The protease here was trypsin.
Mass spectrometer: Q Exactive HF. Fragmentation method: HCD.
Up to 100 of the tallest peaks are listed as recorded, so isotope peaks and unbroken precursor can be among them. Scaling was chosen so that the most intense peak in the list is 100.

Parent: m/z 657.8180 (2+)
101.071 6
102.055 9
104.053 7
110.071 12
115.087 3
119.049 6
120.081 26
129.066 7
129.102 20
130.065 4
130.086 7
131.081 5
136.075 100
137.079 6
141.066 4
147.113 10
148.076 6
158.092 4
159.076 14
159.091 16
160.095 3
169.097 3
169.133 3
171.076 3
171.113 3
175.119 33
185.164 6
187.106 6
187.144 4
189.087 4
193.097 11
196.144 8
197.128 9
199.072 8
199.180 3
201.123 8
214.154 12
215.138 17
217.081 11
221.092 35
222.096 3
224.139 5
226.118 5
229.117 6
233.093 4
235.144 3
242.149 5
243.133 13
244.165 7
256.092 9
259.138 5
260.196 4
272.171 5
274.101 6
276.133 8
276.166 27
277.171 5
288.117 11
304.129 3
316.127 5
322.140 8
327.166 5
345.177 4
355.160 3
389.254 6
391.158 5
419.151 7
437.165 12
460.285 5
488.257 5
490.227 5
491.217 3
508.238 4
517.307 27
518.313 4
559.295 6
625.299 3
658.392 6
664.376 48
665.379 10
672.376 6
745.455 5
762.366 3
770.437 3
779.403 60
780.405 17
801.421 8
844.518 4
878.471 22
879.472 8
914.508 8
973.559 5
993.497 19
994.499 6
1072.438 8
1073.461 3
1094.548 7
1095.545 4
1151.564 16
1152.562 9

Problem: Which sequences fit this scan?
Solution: YGTDVDFGALTR
Reliability: secure, 99%
Other possibilities: none found

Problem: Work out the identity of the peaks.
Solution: 136.075 is imm. Y, 779.403 is y7, 664.376 is y6, 221.092 is b2, 175.119 is y1, 517.307 is y5, 276.166 is y2, 120.081 is imm. F, 878.471 is y8, 993.497 is y9, 215.138 is internal LT, 780.405 is y7 13C, 1151.564 is y11, 159.076 is internal GT, 437.165 is b4, 217.081 is internal TD, 193.097 is a2, 665.379 is y6 13C, 1152.562 is y11 13C, 197.128 is internal LT-H2O, 256.092 is internal GTD-H2O, 199.072 is internal TD-H2O, 322.140 is b3, 879.472 is y8 13C, 276.133 is internal FGA, 419.151 is b4-H2O, 1094.548 is y10, 129.066 is internal GA, 101.071 is internal GA-CO, 994.499 is y9 13C, 137.079 is imm. Y 13C, 389.254 is y3, 274.101 is internal GTD, 259.138 is y2-NH3, 391.158 is internal DFGA, 242.149 is internal GAL, 460.285 is y4, 131.081 is internal GT-CO, 277.171 is y2 13C, 141.066 is internal GT-H2O, 158.092 is y1-NH3, 518.313 is y5 13C, 187.144 is internal LT-CO, 1095.545 is y10 13C, 189.087 is internal TD-CO, 304.129 is b3-H2O, 222.096 is b2 13C

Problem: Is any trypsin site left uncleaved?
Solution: None present.